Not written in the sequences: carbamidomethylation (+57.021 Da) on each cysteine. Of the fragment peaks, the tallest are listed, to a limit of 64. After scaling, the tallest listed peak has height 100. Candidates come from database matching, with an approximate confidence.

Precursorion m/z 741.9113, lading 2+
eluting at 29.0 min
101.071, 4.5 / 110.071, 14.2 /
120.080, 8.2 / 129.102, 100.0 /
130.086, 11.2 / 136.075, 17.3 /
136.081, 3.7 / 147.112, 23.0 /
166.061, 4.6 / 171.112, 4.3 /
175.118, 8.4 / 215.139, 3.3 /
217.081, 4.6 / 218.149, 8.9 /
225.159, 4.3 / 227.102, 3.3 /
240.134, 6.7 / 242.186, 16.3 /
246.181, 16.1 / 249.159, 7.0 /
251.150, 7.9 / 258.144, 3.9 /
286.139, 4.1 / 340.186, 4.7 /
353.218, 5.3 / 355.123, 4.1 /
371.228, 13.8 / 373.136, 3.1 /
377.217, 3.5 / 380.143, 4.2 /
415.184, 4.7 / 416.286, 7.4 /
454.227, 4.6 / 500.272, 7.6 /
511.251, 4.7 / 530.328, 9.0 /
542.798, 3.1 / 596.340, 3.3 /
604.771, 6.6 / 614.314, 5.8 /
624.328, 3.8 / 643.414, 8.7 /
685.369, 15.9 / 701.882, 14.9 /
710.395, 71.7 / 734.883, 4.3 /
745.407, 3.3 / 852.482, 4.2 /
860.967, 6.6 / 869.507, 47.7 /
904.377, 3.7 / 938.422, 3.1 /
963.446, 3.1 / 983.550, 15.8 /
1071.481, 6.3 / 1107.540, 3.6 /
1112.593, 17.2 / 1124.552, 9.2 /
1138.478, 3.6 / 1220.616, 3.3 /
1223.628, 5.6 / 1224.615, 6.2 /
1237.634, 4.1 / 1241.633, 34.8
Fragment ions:
147.112: y(1) +K
246.181: y(2) +V
416.286: y(4) +GI
530.328: y(5) +N
643.414: y(6) +L
869.507: y(8) +PE
983.550: y(9) +N
1112.593: y(10) +E
1241.633: y(11) +E
685.369: y(12)++ +K
242.186: b(2) +LK
371.228: b(3) +E
500.272: b(4) +E
614.314: b(5) +N
1124.552: b(10)
1237.634: b(11) +I
129.102: y(1)-H2O
130.086: y(1)-NH3
852.482: y(8)-NH3
1223.628: y(11)-H2O
1224.615: y(11)-NH3
225.159: b(2)-NH3
353.218: b(3)-H2O
1220.616: b(11)-NH3
171.112: internal GI
227.102: internal PE
240.134: internal KE-H2O
258.144: internal KE
340.186: internal PEL
355.123: internal EEN-H2O
373.136: internal EEN
454.227: internal NPEL
511.251: internal PELNG
Candidate peptides:
1) LKEENPELNGIVK, probability 99%
Modifications: none
Calculated monoisotopic mass: 1481.8090 Da
Precursor error: -0.6 ppm
Bonds covered: 11 of 12
Precursor neutral mass: 1481.808 Da
Residues the ladder does not order: P6-E7

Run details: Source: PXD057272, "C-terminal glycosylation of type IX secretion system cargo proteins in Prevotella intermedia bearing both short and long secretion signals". Sample source (organism): Prevotella intermedia ATCC 25611 = DSM 20706. Sample details: strain: ATCC 25611; medium: brain-heart infusion and tryptic soy broth with hemin, vitamin K and cysteine; time: 24 h growth. Proteins were subjected to digestion with trypsin. The spectra were recorded on Orbitrap Fusion Lumos.